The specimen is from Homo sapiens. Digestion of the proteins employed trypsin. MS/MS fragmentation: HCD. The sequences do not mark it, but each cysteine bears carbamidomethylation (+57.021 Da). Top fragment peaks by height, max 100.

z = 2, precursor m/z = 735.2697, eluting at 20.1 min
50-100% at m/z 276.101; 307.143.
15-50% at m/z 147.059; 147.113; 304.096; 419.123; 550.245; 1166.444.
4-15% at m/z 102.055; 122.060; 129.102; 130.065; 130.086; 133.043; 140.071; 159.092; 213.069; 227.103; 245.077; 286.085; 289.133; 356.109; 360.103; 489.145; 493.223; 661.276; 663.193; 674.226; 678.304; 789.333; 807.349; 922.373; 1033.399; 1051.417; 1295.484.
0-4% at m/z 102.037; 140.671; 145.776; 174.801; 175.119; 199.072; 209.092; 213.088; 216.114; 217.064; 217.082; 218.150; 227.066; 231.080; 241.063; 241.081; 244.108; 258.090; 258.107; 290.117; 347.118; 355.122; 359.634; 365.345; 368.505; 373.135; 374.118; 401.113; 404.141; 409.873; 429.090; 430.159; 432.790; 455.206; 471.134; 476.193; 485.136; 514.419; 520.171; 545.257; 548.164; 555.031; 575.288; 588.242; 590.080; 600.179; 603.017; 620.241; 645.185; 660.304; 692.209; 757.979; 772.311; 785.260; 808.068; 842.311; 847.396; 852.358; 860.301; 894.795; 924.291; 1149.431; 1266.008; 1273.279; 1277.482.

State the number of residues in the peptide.
The peptide has 11 residues.

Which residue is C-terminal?
Lysine (K).

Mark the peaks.
102.055 is imm E | 129.102 is y1-H2O | 130.086 is y1-NH3 | 133.043 is imm C(cam) | 147.059 is a1 | 147.113 is y1 | 159.092 is imm W | 216.114 is internal GW-CO | 217.082 is internal ED-CO | 227.066 is internal ED-H2O | 244.108 is internal GW | 245.077 is internal ED | 258.107 is internal EQ | 276.101 is a2 | 286.085 is b2-H2O | 289.133 is y2-H2O | 290.117 is y2-NH3 | 304.096 is b2 | 307.143 is y2 | 347.118 is internal WC | 356.109 is internal EDE-H2O | 360.103 is internal DED | 373.135 is internal DEQ | 374.118 is internal EDE | 401.113 is b3-H2O | 404.141 is internal GWC | 419.123 is b3 | 430.159 is internal DEQG | 476.193 is y3-NH3 | 489.145 is internal EDED | 493.223 is y3 | 520.171 is a4 | 548.164 is b4 | 550.245 is y4 | 645.185 is b5-H2O | 661.276 is y5-NH3 | 663.193 is b5 | 678.304 is y5 | 789.333 is y6-H2O | 807.349 is y6 | 922.373 is y7 | 1033.399 is y8-H2O | 1051.417 is y8 | 1166.444 is y9 | 1277.482 is y10-H2O | 1295.484 is y10

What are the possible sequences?
(+43.01)-MEDEDEQGWCK
Assignment confidence: very high

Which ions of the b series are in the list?
b2, b3, b4 and b5.